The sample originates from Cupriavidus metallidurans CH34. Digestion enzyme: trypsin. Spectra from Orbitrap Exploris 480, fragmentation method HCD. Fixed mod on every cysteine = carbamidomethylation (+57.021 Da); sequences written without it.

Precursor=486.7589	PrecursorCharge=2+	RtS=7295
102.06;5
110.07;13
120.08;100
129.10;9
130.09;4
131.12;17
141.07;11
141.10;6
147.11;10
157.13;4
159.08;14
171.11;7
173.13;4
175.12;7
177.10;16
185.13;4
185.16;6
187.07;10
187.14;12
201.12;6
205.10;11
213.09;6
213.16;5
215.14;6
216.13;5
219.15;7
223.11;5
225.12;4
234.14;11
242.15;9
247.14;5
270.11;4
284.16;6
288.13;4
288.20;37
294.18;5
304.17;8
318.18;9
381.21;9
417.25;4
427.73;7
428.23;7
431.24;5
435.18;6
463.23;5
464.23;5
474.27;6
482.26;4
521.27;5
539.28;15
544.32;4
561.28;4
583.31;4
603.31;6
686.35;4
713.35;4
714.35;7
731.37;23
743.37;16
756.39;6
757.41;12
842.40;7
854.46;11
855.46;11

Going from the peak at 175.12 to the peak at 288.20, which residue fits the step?
Taking the difference yields 113.08, in agreement with leucine or isoleucine (L/I), residue mass 113.08.

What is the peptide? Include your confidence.
LQQEADIR
Confidence in the match: firm
Other contenders: none in contention

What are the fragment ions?
E immonium = 102.06; y1 = 175.12; b2-NH3 = 225.12; b2 = 242.15; y2 = 288.20; y4 = 474.27; y5 = 603.31; y6-H2O = 713.35; y6-NH3 = 714.35; y6 = 731.37; y7-NH3 = 842.40

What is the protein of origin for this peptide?
Enzyme (Rmet_4770, Q1LDZ4), residues 213 to 220.

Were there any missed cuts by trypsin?
Missed cleavages: none.

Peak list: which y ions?
y1, y2, y4, y5 and y6.

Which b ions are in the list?
b2.